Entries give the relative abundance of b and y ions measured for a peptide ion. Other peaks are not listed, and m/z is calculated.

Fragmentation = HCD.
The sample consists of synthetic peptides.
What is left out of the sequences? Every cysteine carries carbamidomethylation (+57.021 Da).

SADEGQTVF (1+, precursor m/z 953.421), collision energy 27
159.076 6 b2
166.086 3 y1
265.155 4 y2
274.103 30 b3
366.202 4 y3
403.146 47 b4
460.167 27 b5
494.261 11 y4
551.282 3 y5
588.226 67 b6
680.325 3 y6
689.274 100 b7
788.342 53 b8

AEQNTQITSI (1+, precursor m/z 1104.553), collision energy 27
201.087 5 b2
320.182 2 y3
329.146 9 b3
433.266 2 y4
443.188 11 b4
544.236 41 b5
662.372 5 y6
672.295 70 b6
776.415 3 y7
785.379 100 b7
886.427 41 b8
904.473 7 y8
973.458 21 b9

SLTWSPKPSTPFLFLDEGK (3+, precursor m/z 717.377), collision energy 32
147.113 15 y1
201.123 72 b2
204.134 33 y2
302.171 20 b3
333.177 31 y3
448.204 37 y4
533.284 38 y9++
561.288 56 y5
575.282 8 b5
665.346 5 b12++
675.851 8 y12++
708.356 100 y6
788.424 13 y14++
821.440 73 y7
831.940 19 y15++
924.980 7 y16++
968.509 48 y8
975.504 23 y17++
984.515 6 b9
1065.562 50 y9
1085.563 32 b10
1166.609 6 y10
1253.641 5 y11
1329.684 12 b12
1350.694 53 y12

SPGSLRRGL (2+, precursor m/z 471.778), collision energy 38
132.102 31 y1
185.092 69 b2
242.114 42 b3
329.146 12 b4
345.224 27 y3
377.720 23 b7++
379.735 12 y7++
406.230 46 b8++
428.262 100 y8++
758.463 27 y7

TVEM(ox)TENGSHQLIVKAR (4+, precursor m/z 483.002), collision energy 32
175.119 15 y1
201.123 68 b2
237.163 2 y4++
246.156 13 y2
293.705 3 y5++
330.166 9 b3
370.224 3 y10+++
374.251 32 y3
414.277 3 y7++
473.319 56 y4
484.935 12 y13+++
526.322 14 y9++
533.947 3 y14+++
554.833 54 y10++
576.961 2 y15+++
586.404 40 y5
611.854 100 y11++
676.376 50 y12++
699.488 47 y6
726.900 96 y13++
800.417 9 y14++
827.546 28 y7
964.605 8 y8

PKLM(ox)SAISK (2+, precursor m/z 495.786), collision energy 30
147.113 47 y1
226.155 58 b2
234.145 63 y2
322.675 3 b6++
339.239 16 b3
347.229 10 y3
418.266 4 y4
422.733 4 b8++
447.260 70 y8++
486.274 9 b4
505.298 15 y5
644.344 20 b6
652.333 24 y6
757.428 34 b7
765.417 100 y7
844.460 15 b8
893.512 27 y8

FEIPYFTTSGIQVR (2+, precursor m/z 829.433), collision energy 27
175.119 2 y1
274.187 2 y2
277.118 88 b2
390.202 10 b3
402.246 5 y3
487.255 2 b4
515.330 2 y4
572.352 8 y5
634.835 100 y11++
650.318 1 b5
659.383 11 y6
691.377 25 y12++
760.431 14 y7
797.387 2 b6
861.479 25 y8
1008.547 26 y9
1171.611 10 y10
1268.663 72 y11
1381.747 3 y12

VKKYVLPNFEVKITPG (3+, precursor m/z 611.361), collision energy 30
173.092 100 y2
228.171 10 b2
274.140 12 y3
356.266 3 b3
366.244 5 b6++
414.771 4 b7++
445.753 2 y8++
471.792 6 b8++
515.319 8 y5
519.329 6 b4
545.326 5 b9++
551.301 15 y10++
607.843 2 y11++
609.848 3 b10++
614.387 13 y6
618.397 8 b5
659.382 2 b11++
723.429 2 b12++
731.481 25 b6
743.430 9 y7
779.971 2 b13++
802.956 3 y14++
830.495 9 b14++
890.498 6 y8
942.577 4 b8
1004.541 3 y9
1101.594 3 y10
1317.757 2 b11

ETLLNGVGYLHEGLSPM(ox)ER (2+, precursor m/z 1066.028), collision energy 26
175.119 47 y1
344.182 53 b3
548.250 67 y4
635.282 100 y5
727.398 20 b7
752.367 13 y13++
780.877 20 y14++
805.387 80 y7
837.899 20 y15++
894.441 20 y16++
934.430 73 y8
1071.489 100 y9
1184.573 53 y10
1197.626 20 b11
1326.669 20 b12
1404.658 73 y12
1496.774 20 b14

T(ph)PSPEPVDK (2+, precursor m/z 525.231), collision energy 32
147.113 33 y1
262.140 49 y2
279.074 17 b2
342.682 26 y6++
361.208 4 y3
366.106 3 b3
386.198 6 y7++
434.724 20 y8++
458.261 93 y4
587.304 16 y5
684.356 100 y6
771.388 39 y7
868.441 37 y8